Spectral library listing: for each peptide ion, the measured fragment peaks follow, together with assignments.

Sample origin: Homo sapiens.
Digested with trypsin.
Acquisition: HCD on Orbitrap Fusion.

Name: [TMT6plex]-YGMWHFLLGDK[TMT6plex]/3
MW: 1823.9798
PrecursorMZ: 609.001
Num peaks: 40
104.0529 51 imm(M)
110.0713 565 imm(H)
120.0808 147 imm(F)
159.0916 75 imm(W)
173.4608 65
222.1025 100
230.1701 176 tag ion
233.1647 53
285.1349 40 int. HF
376.2755 401 y1
416.2122 92
430.2096 107
438.2213 49
438.7227 830
450.2542 53 b2
452.2195 51
452.7204 999 b5(2+)
491.3020 126 y2
512.2568 139
526.2548 448 b6(2+)
548.3242 818 y3
553.3011 57 a3
568.8001 41
581.2956 355 b3
582.7969 138 b7(2+)
598.3214 52
605.3456 129
638.3160 51
640.4604 40
655.3440 69
661.4086 819 y4
723.4965 41
739.3810 180 a4
741.5082 78
767.3754 852 b4
774.4929 599 y5
775.3786 43
876.4402 54 a5
904.4346 204 b5
921.5612 322 y6
Match confidence: confident